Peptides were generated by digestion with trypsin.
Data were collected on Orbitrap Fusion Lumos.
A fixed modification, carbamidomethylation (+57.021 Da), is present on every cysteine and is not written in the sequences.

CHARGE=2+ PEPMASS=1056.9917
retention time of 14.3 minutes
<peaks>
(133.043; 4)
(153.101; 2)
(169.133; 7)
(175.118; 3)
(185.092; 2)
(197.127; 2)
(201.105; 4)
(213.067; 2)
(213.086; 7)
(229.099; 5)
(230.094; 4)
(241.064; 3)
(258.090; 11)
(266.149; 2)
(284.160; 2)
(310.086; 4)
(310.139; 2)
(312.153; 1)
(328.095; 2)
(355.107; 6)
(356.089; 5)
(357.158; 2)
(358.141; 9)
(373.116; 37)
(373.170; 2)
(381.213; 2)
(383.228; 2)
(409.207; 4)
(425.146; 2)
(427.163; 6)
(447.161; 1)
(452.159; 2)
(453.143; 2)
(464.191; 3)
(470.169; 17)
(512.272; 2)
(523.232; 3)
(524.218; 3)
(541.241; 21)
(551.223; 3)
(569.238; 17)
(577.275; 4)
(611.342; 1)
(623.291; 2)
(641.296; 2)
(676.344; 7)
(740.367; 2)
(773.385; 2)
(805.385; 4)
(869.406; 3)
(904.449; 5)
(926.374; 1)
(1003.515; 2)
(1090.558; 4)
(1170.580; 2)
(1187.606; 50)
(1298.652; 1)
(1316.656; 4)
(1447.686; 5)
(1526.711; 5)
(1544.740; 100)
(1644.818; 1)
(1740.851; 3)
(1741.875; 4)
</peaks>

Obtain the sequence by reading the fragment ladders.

The precursor is at m/z 1056.9917, its charge is 2+, and its neutral mass is 2111.969 Da.

y ions, from the C-terminus, starting at water plus a proton (19.018):
y1 175.118: +156.100 = R
y3 464.191: +289.073 = perhaps C(+57.02) + E (order unknown)
y4 577.275: +113.084 = L/I
y5 676.344: +99.069 = V
y6 805.385: +129.041 = E
y7 904.449: +99.064 = V
y8 1003.515: +99.066 = V
y9 1090.558: +87.043 = S
y10 1187.606: +97.048 = P
y11 1316.656: +129.050 = E
y12 1447.686: +131.030 = M
y13 1544.740: +97.054 = P
y15 1740.851: +196.111 = perhaps P + V (order unknown)
Difference between MH+ and the last y ion: 372.13 = a gap, left open

The b ions, taken from the N-terminus, build up from a proton (1.007):
b2 258.090: +257.083 = perhaps C(+57.02) + P, or E + Q (order unknown)
b3 373.116: +115.026 = D
b4 470.169: +97.053 = P
b5 569.238: +99.069 = V
b(n) 926.374: +357.136 = a gap, left open

These singly charged ions give only part of the sequence: <gap 257.083>DPVPMEPSVVEVL<gap 289.073>R. Read L as L or I.

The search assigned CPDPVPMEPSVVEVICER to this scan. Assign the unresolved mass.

C[+57.0215]P weighs 257.083, for the gap of 257.083.
C[+57.0215]E weighs 289.073, for the gap of 289.073.
Its calculated mass is 2111.969 Da, and the precursor gives 2111.969.

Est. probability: 99%
Annotated peaks: y1+ +R 175.118 | y3+ +CE 464.191 | y4+ +I 577.275 | y5+ +V 676.344 | y6+ +E 805.385 | y7+ +V 904.449 | y8+ +V 1003.515 | y9+ +S 1090.558 | y10+ +P 1187.606 | y11+ +E 1316.656 | y12+ +M 1447.686 | y13+ +P 1544.740 | y15+ +PV 1740.851 | b2+ +CP 258.090 | b3+ +D 373.116 | b4+ +P 470.169 | b5+ +V 569.238 | b8+ +PME 926.374 | y3-NH3+ 447.161 | y10-NH3+ 1170.580 | b3-H2O+ 355.107 | b4-H2O+ 452.159 | b5-H2O+ 551.223 | a1+ 133.043 | a2+ 230.094 | a5+ 541.241 | PV-CO internal 169.133 | PS internal 185.092 | PV internal 197.127 | PM-CO internal 201.105 | PD internal 213.086 | PM internal 229.099 | PSV-H2O internal 266.149 | PSV internal 284.160 | PDP internal 310.139 | DPV internal 312.153 | PME internal 358.141 | PSVV internal 383.228 | PDPV internal 409.207 | PSVVE internal 512.272 | PSVVEV internal 611.342 | PMEPSV internal 641.296